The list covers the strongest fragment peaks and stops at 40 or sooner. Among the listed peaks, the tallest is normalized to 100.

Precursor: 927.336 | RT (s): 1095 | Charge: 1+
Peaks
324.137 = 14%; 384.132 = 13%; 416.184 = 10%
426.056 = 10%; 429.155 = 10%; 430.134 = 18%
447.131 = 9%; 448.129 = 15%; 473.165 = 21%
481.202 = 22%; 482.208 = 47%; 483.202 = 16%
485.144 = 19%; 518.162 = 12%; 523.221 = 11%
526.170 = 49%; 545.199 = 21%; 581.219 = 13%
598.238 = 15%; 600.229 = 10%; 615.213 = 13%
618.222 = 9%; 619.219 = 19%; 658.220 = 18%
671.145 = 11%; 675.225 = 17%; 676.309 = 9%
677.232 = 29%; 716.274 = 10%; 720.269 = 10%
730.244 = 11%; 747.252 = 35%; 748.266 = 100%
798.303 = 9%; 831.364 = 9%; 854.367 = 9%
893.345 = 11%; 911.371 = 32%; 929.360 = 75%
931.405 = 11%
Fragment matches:
- y4, 481.20
- y7, 798.30
- b4, 447.13
- b6, 675.23
- b5-H2O, 526.17
Top candidate: ESDDPMAY - 0.90
PTMs: none
Calculated mass: 926.3328 Da
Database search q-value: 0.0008
Protein: Endoplasmin (HSP90B1, P14625)
Location: 365-372
Protein's organism: Homo sapiens
Precursor neutral mass: 926.329 Da
Order not shown by the fragments: S2-D4, P5-M6, A7-Y8

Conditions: The sample comes from Homo sapiens. Recorded for this sample: material: pleural effusion cells; clinical group: epithelioid malignant pleural mesothelioma; extract: HLA class I peptides (W6/32 immunoprecipitation). The peptides were measured without protease digestion. MS instrument: Bruker Daltonics timsTOF series.